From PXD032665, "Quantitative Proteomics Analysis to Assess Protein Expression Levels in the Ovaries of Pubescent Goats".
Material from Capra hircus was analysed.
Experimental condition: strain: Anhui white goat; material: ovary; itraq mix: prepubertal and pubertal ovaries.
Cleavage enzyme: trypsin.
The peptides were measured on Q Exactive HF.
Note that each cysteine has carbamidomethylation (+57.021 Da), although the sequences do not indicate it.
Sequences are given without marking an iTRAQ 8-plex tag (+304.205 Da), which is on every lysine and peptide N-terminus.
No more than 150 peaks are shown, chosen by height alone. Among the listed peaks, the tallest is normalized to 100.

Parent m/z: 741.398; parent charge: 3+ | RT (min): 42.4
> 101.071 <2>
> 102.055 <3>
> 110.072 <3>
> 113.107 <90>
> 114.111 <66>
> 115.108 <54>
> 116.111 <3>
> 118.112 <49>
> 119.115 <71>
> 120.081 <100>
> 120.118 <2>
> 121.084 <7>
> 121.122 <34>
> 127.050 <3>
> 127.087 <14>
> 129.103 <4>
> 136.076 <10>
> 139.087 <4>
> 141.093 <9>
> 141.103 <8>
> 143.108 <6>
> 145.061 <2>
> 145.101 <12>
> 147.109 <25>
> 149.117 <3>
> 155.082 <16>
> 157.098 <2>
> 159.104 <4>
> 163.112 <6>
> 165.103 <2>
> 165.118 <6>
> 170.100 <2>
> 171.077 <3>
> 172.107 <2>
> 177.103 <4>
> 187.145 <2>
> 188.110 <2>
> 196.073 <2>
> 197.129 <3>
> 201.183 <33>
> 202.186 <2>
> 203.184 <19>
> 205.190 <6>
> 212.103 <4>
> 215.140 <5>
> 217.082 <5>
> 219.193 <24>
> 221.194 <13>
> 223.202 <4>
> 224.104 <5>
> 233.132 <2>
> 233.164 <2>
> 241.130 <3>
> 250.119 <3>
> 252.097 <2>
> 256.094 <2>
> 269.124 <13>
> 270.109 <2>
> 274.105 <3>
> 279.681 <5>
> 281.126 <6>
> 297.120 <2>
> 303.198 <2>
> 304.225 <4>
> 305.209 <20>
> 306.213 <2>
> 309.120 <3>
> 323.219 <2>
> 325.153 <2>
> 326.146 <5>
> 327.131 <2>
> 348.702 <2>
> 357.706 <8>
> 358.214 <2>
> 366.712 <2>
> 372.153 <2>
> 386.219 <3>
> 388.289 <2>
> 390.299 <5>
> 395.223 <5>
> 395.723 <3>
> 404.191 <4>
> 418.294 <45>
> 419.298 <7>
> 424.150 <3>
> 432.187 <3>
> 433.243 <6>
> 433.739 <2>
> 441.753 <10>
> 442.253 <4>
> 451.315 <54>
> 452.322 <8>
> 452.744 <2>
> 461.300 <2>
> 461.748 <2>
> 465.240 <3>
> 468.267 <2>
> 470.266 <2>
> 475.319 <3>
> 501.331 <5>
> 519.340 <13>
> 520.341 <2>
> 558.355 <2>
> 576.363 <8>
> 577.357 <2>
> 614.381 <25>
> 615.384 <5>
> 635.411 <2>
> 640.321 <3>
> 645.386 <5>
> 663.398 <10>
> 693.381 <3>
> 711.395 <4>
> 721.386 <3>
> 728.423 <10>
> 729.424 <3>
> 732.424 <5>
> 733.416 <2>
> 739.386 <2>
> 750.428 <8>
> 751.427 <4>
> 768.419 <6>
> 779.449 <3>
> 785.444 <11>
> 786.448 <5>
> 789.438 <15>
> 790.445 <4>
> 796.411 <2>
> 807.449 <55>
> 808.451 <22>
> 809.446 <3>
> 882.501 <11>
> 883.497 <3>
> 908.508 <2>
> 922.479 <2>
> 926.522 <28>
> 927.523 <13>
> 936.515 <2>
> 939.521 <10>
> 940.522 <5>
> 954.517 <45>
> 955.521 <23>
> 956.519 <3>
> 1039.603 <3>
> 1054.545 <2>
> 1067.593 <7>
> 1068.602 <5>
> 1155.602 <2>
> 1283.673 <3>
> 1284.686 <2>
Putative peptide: LTGSSGFITDGPGNYK
ID confidence: 0.99
Modified residues: only the fixed ones | Cleavages seen: 15 of 15 | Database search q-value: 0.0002 | Order not shown by the fragments: none
Identified fragments: 113.107 is reporter, 114.111 is reporter, 115.108 is reporter, 116.111 is reporter, 118.112 is reporter, 119.115 is reporter, 120.118 is reporter, 121.122 is reporter, 127.050 is GS-H2O internal, 127.087 is GP-CO internal, 136.076 is imm Y, 145.061 is GS internal, 155.082 is GP internal, 187.145 is IT-CO internal, 197.129 is IT-H2O internal, 212.103 is GPG internal, 215.140 is IT internal, 217.082 is TD internal, 256.094 is TDG-H2O internal, 269.124 is PGN internal, 270.109 is DGP internal, 274.105 is TDG internal, 305.209 is cleaved tag, 306.213 is cleaved tag M+1, 326.146 is GPGN internal, 327.131 is DGPG internal, 390.299 is a1, 418.294 is b1, 419.298 is b1 M+1, 432.187 is PGNY internal, 433.243 is y5-NH3++, 441.753 is y5++, 442.253 is y5++ M+1, 451.315 is y1, 452.322 is y1 M+1, 461.748 is y6-NH3++, 470.266 is y6++, 501.331 is b2-H2O, 519.340 is b2, 520.341 is b2 M+1, 558.355 is b3-H2O, 576.363 is b3, 614.381 is y2, 615.384 is y2 M+1, 645.386 is b4-H2O, 663.398 is b4, 711.395 is y3-NH3, 728.423 is y3, 729.424 is y3 M+1, 732.424 is b5-H2O, 750.428 is b5, 751.427 is b5 M+1, 768.419 is y4-NH3, 779.449 is a6, 785.444 is y4, 786.448 is y4 M+1, 789.438 is b6-H2O, 790.445 is b6-H2O M+1, 807.449 is b6, 808.451 is b6 M+1, 882.501 is y5, 883.497 is y5 M+1, 922.479 is y6-NH3, 926.522 is a7, 927.523 is a7 M+1, 936.515 is b7-H2O, 939.521 is y6, 940.522 is y6 M+1, 954.517 is b7, 955.521 is b7 M+1, 956.519 is b7 M+2, 1039.603 is a8, 1054.545 is y7, 1067.593 is b8, 1068.602 is b8 M+1, 1155.602 is y8, 1283.673 is b10, 1284.686 is b10 M+1